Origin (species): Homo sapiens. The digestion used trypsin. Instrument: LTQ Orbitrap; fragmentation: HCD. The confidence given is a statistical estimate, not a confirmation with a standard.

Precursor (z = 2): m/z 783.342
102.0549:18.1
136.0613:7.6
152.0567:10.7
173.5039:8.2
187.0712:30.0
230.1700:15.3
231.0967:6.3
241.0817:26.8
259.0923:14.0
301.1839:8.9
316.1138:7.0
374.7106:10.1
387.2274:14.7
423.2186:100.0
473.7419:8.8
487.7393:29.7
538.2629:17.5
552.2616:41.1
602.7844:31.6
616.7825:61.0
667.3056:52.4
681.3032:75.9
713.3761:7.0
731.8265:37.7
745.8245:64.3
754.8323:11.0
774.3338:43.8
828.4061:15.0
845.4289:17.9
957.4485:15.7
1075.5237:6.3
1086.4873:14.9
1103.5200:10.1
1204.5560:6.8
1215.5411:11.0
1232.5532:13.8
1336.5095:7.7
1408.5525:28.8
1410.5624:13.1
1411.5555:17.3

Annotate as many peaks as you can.
E immonium 102.0549
y2-H2O+ 187.0712
intact tag 230.1700
int EE-CO 231.0967
int EE-H2O 241.0817
int EE 259.0923
y3-H2O+ 316.1138
b5++ 423.2186
b6++ 487.7393
b7++ 552.2616
b8++ 616.7825
b9++ 681.3032
b4-NH3+ 713.3761
b10++ 745.8245
precursor-H2O++ 774.3338
b5-NH3+ 828.4061
b5+ 845.4289
b6-NH3+ 957.4485
a7+ 1075.5237
b7-NH3+ 1086.4873
b7+ 1103.5200
a8+ 1204.5560
b8-NH3+ 1215.5411
b8+ 1232.5532

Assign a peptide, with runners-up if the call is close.
1. (tmt)-SQREDEEEEEG | 0.99